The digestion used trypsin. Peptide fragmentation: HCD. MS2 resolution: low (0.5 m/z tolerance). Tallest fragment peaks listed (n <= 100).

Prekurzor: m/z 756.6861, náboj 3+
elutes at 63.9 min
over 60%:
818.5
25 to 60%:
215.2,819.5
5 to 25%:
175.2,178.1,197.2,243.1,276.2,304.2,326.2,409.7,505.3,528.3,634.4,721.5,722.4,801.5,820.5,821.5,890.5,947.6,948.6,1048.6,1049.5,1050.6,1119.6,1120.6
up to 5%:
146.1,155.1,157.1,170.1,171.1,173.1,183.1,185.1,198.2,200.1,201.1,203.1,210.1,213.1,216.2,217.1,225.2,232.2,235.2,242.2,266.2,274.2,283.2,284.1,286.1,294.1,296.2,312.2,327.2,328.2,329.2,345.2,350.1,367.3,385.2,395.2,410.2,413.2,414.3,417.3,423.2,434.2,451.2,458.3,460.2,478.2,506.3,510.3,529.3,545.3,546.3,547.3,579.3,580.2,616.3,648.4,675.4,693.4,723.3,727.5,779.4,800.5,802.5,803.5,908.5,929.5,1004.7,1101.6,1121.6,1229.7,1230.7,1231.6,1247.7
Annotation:
- 175.2: y(1) +R
- 274.2: y(2) +V
- 505.3: y(4) +AC(+57.02)
- 634.4: y(5) +E
- 721.5: y(6) +S
- 818.5: y(7) +P
- 409.7: y(7)^2+
- 947.6: y(8) +E
- 1048.6: y(9) +T
- 1119.6: y(10) +A
- 1247.7: y(11) +Q
- 243.1: b(2) +EI
- 546.3: b(5) +TSD
- 693.4: b(6) +F
- 908.5: b(8) +QS
- 417.3: y(3)-NH3
- 800.5: y(7)-H2O
- 801.5: y(7)-NH3
- 929.5: y(8)-H2O
- 225.2: b(2)-H2O
- 326.2: b(3)-H2O
- 528.3: b(5)-H2O
- 675.4: b(6)-H2O
- 890.5: b(8)-H2O
- 215.2: a(2)
- 506.3: y(4) iso1
- 722.4: y(6) iso1
- 802.5: y(7)-NH3 iso1
- 819.5: y(7) iso1
- 948.6: y(8) iso1
- 1049.5: y(9) iso1
- 1120.6: y(10) iso1
Interpretation: EITSDFQSLQATEPSEAC(+57.02)VR
Chance of being right: 0.99
Close rivals: none close
PTMs: carbamidomethylation on C18
Precursor mass error: -0.5 ppm
Share of listed intensity explained: 62%
Backbone bonds with an ion: 14 of 19
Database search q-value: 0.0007
Neutral mass: 2267.036 Da